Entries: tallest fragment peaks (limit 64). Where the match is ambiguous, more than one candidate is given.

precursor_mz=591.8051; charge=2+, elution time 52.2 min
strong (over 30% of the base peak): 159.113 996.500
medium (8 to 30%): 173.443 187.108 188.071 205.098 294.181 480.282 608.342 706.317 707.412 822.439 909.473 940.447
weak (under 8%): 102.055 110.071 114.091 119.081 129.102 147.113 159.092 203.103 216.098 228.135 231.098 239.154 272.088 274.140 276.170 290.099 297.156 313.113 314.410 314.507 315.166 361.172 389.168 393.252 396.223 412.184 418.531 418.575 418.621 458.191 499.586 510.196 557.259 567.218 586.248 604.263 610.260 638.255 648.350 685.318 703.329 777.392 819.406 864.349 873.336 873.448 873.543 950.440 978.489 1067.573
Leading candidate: SVSSDVQSVFK (99%)
Formula: C51H83N13O19
Bond coverage: 9 of 10
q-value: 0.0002
Source protein: Splicing factor Cactin (CACTIN, Q8WUQ7)
Species: Homo sapiens
Peak assignments:
mz,ion
159.113,a2
996.500,y9
187.108,b2
822.439,y7
707.412,y6
909.473,y8
480.282,y4
294.181,y2
608.342,y5
290.099,int(SSD)
458.191,b5-H2O
216.098,int(QS)
147.113,y1
389.168,int(VSSD)
685.318,b7-H2O
978.489,y9-H2O
557.259,b6-H2O
129.102,y1-H2O
297.156,int(VQS-H2O)
361.172,b4
274.140,b3
272.088,int(SSD-H2O)
393.252,y3
703.329,b7
315.166,int(VQS)
276.170,y2-H2O
228.135,int(VQ)
Probably co-isolated: NEEHGAPELW, 2+, precursor 591.27. Ions: y1 205.098, b4 510.196, b5 567.218, b6 638.255, b8 864.349

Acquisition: The sample is from Homo sapiens. Protease treatment was omitted before the peptides were measured. Instrument of acquisition: Orbitrap Fusion.